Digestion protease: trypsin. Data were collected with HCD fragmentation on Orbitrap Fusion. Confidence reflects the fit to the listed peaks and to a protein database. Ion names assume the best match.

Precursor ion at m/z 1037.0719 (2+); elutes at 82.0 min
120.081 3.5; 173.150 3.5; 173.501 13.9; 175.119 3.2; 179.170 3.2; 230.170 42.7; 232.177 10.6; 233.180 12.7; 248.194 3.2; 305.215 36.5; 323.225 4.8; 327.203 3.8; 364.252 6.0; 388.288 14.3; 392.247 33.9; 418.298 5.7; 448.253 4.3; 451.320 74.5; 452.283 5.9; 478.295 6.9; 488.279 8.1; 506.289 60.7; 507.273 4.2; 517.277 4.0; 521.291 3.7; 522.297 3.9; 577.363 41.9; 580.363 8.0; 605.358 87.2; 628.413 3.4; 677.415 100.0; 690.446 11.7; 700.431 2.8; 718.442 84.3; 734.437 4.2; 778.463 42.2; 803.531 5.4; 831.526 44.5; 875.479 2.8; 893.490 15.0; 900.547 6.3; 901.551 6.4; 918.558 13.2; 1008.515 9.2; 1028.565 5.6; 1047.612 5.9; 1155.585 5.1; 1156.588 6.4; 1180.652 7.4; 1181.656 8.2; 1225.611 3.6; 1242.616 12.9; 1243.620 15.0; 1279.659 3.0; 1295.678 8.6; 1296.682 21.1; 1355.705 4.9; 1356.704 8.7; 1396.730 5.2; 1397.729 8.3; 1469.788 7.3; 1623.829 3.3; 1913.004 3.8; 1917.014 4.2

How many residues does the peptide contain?
It has 13 residues.

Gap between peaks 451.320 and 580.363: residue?
Between the peaks lies a gap of 129.043, matching glutamate (E), for which the residue mass is 129.043.

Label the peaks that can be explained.
120.08,imm(F)
305.22,tag ion
327.20,internal NVL
364.25,a1
392.25,b1
451.32,y1
478.30,a2
488.28,b2-H2O
506.29,b2
577.36,a3
580.36,y2
605.36,b3
677.42,y3
690.45,a4
700.43,b4-H2O
718.44,b4
778.46,y4
803.53,a5
831.53,b5
875.48,y5-H2O
893.49,y5
900.55,b6-H2O
901.55,b6-H2O isotope
918.56,b6
1008.52,y6
1028.57,precursor-NH3^2+
1047.61,b7-H2O
1155.59,y7
1156.59,y7 isotope
1180.65,b8
1181.66,b8 isotope
1242.62,y8
1243.62,y8 isotope
1295.68,b9
1355.71,y9
1396.73,b10
1397.73,b10 isotope

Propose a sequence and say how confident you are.
[TMTpro]-SNVLLSFDDTPEK[TMTpro] (confidence 0.99)

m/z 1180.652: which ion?
The signal at m/z 1180.652 is annotated b8: the first 8 residues (SNVLLSFD), charge 1+.

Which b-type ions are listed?
b1, b2, b3, b4, b5, b6, b8, b9 and b10.

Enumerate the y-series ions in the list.
y1, y2, y3, y4, y5, y6, y7, y8 and y9.

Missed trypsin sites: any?
There are none.